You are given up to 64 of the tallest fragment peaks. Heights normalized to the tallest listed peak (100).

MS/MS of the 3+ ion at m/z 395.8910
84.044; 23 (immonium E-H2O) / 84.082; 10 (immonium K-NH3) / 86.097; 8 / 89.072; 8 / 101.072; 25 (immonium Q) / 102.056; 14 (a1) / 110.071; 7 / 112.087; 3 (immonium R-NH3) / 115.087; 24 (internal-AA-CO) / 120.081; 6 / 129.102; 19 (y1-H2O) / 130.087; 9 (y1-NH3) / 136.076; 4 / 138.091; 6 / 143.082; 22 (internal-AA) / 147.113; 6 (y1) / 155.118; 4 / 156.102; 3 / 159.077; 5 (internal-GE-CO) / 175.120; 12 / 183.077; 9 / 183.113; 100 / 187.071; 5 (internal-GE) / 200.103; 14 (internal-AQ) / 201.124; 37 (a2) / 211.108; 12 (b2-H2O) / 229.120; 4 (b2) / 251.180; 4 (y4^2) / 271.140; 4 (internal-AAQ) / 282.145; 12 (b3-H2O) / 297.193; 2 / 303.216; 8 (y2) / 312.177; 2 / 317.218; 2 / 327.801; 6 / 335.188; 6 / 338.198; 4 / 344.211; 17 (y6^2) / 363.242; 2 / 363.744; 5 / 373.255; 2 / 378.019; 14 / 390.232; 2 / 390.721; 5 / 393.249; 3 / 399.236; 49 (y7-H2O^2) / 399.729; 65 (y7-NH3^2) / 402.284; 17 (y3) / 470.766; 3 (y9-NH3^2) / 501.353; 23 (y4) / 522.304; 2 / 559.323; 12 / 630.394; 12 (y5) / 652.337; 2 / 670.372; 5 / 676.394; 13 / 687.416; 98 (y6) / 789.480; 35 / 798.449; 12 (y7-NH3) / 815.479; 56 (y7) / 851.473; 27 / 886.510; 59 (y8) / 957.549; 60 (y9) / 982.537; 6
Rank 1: EVAAQGEVVRK
Probability: 99%
Runners-up: none in contention
Calculated mass: 1184.6513 Da
Mass error: -0.1 ppm
Share of listed intensity explained: 69%
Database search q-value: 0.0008
Species: Homo sapiens

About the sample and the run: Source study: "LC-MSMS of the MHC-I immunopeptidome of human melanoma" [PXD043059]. Sample source (organism): Homo sapiens. Measurement was carried out with no protease digestion. Data acquired on orbitrap.